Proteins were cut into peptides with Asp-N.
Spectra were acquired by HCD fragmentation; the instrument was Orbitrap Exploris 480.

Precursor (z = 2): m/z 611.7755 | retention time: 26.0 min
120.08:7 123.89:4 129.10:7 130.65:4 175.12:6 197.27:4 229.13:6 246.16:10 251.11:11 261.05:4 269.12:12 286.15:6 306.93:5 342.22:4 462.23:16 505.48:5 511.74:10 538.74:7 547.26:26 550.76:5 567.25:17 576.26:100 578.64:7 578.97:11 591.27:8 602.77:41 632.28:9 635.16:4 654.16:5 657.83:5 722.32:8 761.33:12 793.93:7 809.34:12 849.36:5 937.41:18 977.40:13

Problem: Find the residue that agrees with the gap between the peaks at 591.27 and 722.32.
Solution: The gap comes to 131.05. The residue that fits is methionine (M), residue mass 131.04.

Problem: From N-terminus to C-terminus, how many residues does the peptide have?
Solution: Residues: 10.

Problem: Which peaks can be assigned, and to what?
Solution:
- 602.77: precursor-H2O++
- 547.26: y9++
- 937.41: y8
- 567.25: b9++
- 462.23: y4
- 977.40: b8
- 269.12: b2-NH3
- 761.33: b6
- 809.34: y7
- 246.16: y2
- 632.28: b5
- 591.27: y5
- 722.32: y6
- 538.74: y9-NH3++
- 286.15: b2
- 229.13: y2-NH3

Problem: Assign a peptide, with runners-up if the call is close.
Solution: ERQSMESERA
Estimated probability: 99%
Alternative assignments: none in contention

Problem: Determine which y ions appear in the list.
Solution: y2, y4, y5, y6, y7, y8 and y9.

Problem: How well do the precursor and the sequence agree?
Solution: Against the calculated m/z of 611.7777, the error is -3.6 ppm.

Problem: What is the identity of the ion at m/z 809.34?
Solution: You are looking at y7 at m/z 809.34, which corresponds to the last 7 residues (SMESERA), charge 1+.

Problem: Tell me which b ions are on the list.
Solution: b2, b5, b6, b8 and b9.